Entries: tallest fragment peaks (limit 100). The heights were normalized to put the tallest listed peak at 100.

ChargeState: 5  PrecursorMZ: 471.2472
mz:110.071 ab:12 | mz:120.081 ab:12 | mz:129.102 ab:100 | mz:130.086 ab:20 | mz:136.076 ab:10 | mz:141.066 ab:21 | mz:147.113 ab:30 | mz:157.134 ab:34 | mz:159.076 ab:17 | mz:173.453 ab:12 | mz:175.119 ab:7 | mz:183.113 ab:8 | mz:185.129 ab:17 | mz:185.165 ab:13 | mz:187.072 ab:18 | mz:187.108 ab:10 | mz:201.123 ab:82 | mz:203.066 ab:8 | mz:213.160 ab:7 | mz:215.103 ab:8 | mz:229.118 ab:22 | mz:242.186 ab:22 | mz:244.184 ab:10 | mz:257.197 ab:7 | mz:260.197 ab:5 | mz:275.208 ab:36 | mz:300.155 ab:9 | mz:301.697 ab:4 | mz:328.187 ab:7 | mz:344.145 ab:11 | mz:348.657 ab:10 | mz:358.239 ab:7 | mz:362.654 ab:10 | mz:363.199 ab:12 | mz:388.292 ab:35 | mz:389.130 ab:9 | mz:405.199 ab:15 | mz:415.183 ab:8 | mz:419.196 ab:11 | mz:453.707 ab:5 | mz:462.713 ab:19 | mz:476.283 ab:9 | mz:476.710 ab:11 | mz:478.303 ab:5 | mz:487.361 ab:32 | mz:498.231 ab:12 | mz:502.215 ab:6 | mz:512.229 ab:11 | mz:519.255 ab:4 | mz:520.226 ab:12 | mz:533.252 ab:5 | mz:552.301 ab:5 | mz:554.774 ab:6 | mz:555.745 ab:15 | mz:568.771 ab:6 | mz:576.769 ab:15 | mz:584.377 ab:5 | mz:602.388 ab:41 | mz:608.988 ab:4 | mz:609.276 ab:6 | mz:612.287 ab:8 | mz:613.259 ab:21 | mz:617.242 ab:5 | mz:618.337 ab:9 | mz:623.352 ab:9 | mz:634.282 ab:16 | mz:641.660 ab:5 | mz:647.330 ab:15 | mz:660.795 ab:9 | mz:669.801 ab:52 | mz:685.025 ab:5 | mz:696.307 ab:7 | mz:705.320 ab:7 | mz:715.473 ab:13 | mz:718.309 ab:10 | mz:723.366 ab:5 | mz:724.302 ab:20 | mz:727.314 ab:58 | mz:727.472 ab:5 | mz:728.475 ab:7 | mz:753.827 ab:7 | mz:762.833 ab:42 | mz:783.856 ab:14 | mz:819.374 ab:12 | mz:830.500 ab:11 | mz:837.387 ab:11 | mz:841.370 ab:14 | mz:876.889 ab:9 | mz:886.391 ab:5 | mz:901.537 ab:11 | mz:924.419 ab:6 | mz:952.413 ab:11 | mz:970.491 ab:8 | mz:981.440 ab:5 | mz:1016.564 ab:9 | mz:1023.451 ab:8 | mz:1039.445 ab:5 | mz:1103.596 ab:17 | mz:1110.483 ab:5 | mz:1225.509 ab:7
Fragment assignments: 147.113 is y1 +K, 275.208 is y2 +K, 388.292 is y3 +L, 487.361 is y4 +V, 244.184 is y4++, 602.388 is y5 +D, 301.697 is y5++, 715.473 is y6 +L, 358.239 is y6++, 830.500 is y7 +D, 901.537 is y8 +A, 1016.564 is y9 +D, 1103.596 is y10 +S, 552.301 is y10++, 608.988 is y16+++, 970.491 is y17++ +D, 647.330 is y17+++, 685.025 is y18+++ +I, 723.366 is y19+++ +D, 185.129 is b2 +IA, 300.155 is b3 +D, 568.771 is b10++, 819.374 is b15++, 129.102 is y1-H2O, 130.086 is y1-NH3, 257.197 is y2-H2O, 584.377 is y5-H2O, 924.419 is b17-H2O++, 157.134 is a2, 328.187 is internal-LDV, 344.145 is internal-DID, 389.130 is internal-SDAD, 415.183 is internal-ADID, 110.071 is immonium H
Sequence: IADIDEGREHLSDADLDVLKK
Chance of being right: 0.99
PTMs: none
Elemental formula: C100H166N28O37
Precursor error: +1.2 ppm
Explained intensity: 39%
Protein: DUF465 domain-containing protein (SMUL_2248, A0AA86AMQ7)
Position in protein: 33-53

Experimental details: Organisms in this study: Sulfurospirillum multivorans and Sulfurospirillum cavolei NBRC 109482. Sample conditions: material: cells; extract: crude extract, short SDS gel cleanup. Digestion enzyme: trypsin. Instrument = Orbitrap Fusion; fragmentation = HCD.